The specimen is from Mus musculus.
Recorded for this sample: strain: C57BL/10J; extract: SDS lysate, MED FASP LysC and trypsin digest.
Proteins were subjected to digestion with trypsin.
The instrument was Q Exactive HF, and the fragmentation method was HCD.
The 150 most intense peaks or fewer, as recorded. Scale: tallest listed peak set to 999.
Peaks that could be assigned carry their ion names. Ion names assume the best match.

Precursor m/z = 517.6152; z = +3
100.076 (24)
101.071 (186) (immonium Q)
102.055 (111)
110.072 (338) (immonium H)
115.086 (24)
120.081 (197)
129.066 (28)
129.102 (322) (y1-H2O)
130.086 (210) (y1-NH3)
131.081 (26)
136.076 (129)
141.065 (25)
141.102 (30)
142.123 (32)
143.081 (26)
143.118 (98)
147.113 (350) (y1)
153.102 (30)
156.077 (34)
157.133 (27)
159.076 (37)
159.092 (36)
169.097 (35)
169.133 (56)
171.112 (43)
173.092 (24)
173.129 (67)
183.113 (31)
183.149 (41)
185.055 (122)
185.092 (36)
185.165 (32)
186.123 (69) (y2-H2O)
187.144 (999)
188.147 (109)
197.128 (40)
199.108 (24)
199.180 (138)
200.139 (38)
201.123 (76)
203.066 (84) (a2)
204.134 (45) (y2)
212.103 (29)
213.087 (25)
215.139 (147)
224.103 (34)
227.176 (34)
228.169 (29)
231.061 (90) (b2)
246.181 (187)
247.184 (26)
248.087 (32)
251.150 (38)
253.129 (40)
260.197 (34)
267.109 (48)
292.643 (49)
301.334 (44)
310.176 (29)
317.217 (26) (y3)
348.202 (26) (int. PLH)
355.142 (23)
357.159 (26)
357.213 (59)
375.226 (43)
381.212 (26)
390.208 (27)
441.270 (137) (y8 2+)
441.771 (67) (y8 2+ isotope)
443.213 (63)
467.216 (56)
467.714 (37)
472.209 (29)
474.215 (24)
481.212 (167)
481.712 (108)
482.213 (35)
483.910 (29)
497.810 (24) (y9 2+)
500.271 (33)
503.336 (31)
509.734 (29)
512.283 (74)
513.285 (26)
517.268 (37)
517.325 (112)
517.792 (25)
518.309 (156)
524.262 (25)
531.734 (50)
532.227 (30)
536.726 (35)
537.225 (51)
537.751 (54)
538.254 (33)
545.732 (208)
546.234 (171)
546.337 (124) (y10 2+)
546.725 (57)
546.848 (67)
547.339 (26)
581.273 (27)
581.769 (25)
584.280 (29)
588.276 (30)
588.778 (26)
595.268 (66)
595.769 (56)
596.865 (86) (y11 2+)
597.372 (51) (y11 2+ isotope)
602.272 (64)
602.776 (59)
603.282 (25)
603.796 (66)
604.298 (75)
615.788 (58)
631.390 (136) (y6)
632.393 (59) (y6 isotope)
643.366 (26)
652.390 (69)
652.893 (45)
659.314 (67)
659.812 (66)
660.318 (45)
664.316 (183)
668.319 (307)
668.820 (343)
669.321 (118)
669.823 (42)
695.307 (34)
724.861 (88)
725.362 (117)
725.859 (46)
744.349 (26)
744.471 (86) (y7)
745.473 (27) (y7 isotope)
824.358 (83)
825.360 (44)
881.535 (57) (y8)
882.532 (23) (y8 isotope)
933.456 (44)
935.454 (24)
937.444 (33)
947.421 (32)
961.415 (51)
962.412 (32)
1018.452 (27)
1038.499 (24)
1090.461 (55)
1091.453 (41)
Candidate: DDQTPLHISARLGK 0.99
Modifications: none
Chemical formula: C66H111N21O22
Monoisotopic mass: 1549.8213 Da
Precursor mass error: +1.6 ppm
Bond coverage: 10 of 13
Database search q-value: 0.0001
From protein: Ankyrin-3 (Ank3, G5E8K5)
Observed mass: 1549.824 Da
Order not shown by the fragments: S9-R11